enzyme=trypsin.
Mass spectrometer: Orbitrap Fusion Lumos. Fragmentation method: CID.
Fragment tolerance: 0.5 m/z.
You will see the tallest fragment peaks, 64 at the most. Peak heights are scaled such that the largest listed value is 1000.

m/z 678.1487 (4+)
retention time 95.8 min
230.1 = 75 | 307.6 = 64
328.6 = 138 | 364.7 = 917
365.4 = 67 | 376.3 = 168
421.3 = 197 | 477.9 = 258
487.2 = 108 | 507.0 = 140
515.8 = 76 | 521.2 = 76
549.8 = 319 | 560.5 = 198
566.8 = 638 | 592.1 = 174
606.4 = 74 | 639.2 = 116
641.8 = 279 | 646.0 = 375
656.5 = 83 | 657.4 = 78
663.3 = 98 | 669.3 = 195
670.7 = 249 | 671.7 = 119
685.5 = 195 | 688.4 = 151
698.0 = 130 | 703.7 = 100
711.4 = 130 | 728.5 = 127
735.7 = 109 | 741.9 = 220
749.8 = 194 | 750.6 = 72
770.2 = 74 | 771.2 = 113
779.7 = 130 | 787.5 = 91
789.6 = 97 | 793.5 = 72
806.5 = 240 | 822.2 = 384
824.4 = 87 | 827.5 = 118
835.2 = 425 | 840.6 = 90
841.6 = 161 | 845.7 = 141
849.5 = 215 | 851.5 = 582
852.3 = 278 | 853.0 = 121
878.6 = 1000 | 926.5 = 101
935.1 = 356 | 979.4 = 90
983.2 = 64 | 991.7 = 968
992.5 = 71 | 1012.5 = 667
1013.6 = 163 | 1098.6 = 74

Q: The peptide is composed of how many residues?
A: The peptide has 20 residues.

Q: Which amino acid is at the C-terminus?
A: Arginine, R.

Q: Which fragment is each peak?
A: 487.2 (y4), 688.4 (y6 +SN), 787.5 (y7 +V), 1012.5 (y9 +PQ), 507.0 (y9++), 685.5 (y10++ +K(tmt)), 749.8 (y11++ +E), 806.5 (y12++ +I), 835.2 (y13++ +G), 878.6 (y14++ +S), 935.1 (y15++ +L), 991.7 (y16++ +I), 307.6 (b3++ +(tmt)-RVQ), 728.5 (b4 +D), 364.7 (b4++), 841.6 (b5 +I), 421.3 (b5++), 477.9 (b6++ +L), 521.2 (b7++ +S), 1098.6 (b8 +G), 549.8 (b8++), 606.4 (b9++ +I), 670.7 (b10++ +E), 849.5 (b11++ +K(tmt)), 566.8 (b11+++), 641.8 (b13+++ +PQ), 779.7 (b17+++), 822.2 (b18+++ +Q), 711.4 (b4-NH3), 840.6 (b11-H2O++), 1013.6 (y9 isotope)

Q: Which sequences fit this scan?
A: (tmt)-RVQDILSGIEK(tmt)PQVSNIQAR (99%)

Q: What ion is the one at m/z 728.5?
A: Identity of m/z 728.5: b4 - the first 4 residues (RVQD), charge 1+.